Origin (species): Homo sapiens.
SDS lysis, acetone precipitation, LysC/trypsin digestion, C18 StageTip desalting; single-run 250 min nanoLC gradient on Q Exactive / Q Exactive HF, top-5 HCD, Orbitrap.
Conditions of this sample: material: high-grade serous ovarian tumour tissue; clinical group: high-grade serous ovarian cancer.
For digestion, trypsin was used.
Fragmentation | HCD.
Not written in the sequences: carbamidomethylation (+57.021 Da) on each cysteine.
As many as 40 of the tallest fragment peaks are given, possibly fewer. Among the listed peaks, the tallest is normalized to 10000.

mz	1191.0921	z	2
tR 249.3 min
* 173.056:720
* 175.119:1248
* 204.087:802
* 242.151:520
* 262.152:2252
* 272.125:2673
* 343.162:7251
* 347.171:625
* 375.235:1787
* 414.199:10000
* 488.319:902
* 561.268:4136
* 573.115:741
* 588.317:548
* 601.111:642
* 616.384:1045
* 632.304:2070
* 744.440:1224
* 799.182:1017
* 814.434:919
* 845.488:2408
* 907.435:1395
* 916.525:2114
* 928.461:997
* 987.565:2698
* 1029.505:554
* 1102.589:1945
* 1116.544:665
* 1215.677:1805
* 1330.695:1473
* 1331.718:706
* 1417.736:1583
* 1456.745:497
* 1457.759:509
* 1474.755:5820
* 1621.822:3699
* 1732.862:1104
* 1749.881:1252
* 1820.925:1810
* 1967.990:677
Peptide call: [+43.0058]-EVAAFAQFGSDLDAATQQLLSR [99%]
PTMs: carbamylation on the N-terminus
Monoisotopic mass: 2380.1659 Da
Precursor mass error: +1.6 ppm
Backbone bonds with an ion: 21 of 21
Neutral mass: 2380.170 Da
Order not shown by the fragments: none
Matched peaks:
y1 175.119
y2 262.152
y3 375.235
y4 488.319
y5 616.384
y6 744.440
y7 845.488
y8 916.525
y9 987.565
y10 1102.589
y11 1215.677
y12 1330.695
y13 1417.736
y14 1474.755
y15 1621.822
y16 1749.881
y17 1820.925
y18 1967.990
b1 173.056
b2 272.125
b3 343.162
b4 414.199
b5 561.268
b6 632.304
b8 907.435
y14-H2O 1456.745
y16-NH3 1732.862
internal-QL 242.151
internal-FAQ 347.171
y14-H2O 13C 1457.759